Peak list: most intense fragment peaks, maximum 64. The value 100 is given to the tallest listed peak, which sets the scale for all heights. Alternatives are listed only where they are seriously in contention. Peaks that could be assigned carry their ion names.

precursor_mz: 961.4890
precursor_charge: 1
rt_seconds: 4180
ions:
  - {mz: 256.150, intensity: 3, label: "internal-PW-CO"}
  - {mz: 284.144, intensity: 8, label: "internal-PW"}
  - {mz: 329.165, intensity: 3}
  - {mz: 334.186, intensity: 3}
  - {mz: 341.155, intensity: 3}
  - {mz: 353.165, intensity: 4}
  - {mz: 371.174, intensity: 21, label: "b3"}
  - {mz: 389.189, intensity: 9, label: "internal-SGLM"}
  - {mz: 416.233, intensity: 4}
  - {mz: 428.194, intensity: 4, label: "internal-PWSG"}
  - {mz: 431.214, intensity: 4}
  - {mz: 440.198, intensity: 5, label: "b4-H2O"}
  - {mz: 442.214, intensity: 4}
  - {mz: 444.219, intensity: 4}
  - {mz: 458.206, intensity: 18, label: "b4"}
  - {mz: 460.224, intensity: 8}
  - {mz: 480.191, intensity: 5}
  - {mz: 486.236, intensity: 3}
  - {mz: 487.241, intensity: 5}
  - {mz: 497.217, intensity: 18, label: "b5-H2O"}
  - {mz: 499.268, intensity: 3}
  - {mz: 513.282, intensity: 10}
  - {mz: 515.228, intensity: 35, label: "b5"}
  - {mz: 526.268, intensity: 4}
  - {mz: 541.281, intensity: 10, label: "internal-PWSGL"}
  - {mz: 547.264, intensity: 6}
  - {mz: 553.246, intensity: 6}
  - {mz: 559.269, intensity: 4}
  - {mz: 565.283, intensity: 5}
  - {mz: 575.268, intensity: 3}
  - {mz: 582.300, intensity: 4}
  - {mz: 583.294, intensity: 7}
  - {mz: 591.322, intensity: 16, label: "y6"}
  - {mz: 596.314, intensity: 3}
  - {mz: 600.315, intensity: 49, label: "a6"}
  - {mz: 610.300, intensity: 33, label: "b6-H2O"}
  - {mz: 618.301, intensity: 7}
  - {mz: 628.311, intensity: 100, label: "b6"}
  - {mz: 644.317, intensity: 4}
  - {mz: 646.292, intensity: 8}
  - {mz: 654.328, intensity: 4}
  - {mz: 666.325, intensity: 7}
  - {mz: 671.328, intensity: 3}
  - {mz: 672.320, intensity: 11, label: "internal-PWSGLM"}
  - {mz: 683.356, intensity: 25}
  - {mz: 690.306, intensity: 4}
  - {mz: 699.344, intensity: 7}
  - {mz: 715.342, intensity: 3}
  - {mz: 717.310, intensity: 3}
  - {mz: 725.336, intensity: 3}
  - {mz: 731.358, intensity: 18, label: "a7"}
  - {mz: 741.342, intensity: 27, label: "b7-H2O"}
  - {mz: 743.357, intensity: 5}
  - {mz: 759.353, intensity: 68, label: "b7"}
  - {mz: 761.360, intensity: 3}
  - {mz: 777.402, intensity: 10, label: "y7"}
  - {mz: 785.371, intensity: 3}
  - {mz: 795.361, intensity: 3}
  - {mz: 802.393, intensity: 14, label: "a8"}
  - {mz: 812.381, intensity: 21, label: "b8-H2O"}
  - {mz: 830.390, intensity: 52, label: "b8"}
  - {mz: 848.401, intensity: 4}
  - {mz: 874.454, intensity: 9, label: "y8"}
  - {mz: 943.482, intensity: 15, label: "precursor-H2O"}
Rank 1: SPWSGLMAL 99%
Modified residues: none | Calculated mass: 960.4739 Da | Backbone bonds with an ion: 8 of 8 | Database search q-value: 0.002 | Protein: Dolichyl-diphosphooligosaccharide--protein glycosyltransferase subunit STT3B (STT3B, Q8TCJ2) | Location: 18-26 | Species: Homo sapiens

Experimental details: The biological source of the sample is Homo sapiens. Conditions of this sample: material: pancreatic islets; clinical group: non-diabetic donor; treatment: none (untreated); extract: HLA class I-bound peptides (W6/32 immunoprecipitation). The peptides were not produced by a protease digestion step. The data come from timsTOF SCP.